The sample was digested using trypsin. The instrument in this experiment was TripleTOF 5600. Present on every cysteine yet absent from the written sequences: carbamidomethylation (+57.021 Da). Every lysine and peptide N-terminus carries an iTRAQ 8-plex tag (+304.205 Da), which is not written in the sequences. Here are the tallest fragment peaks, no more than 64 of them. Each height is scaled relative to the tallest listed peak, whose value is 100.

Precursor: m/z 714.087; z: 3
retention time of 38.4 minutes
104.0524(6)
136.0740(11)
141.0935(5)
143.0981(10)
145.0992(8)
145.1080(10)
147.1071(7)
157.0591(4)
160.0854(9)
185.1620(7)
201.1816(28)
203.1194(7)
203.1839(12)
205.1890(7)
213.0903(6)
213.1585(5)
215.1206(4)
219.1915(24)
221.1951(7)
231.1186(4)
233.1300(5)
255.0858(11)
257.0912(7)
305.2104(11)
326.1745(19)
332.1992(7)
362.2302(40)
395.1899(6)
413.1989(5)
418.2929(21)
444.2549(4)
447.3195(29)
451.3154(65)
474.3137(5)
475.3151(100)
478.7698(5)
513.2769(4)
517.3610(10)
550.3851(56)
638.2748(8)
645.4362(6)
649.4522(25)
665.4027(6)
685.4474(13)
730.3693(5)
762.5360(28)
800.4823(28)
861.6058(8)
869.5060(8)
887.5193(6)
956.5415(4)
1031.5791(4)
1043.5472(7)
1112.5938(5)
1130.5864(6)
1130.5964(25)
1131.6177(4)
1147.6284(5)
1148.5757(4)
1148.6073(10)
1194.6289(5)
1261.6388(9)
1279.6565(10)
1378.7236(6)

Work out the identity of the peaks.
451.3154 [y1]; 550.3851 [y2]; 649.4522 [y3]; 762.5360 [y4]; 861.6058 [y5]; 362.2302 [b1]; 475.3151 [b2]; 685.4474 [b4]; 800.4823 [b5]; 887.5193 [b6]; 1148.6073 [b9]; 1279.6565 [b10]; 1378.7236 [b11]; 869.5060 [b6-H2O]; 956.5415 [b7-H2O]; 1043.5472 [b8-H2O]; 1130.5964 [b9-H2O]; 1261.6388 [b10-H2O]; 447.3195 [a2]; 213.1585 [int(VI)]; 413.1989 [int(PLDS)]; 104.0524 [imm(M)]; 305.2104 [whole tag]

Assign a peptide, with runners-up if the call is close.
GIPLDSSSSMVIVVK, 0.99

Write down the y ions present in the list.
y1, y2, y3, y4 and y5.

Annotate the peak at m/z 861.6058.
The annotation at m/z 861.6058 is y5, which stands for the last 5 residues (VIVVK), charge 1+.

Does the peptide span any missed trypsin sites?
No, none.

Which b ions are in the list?
b1, b2, b4, b5, b6, b9, b10 and b11.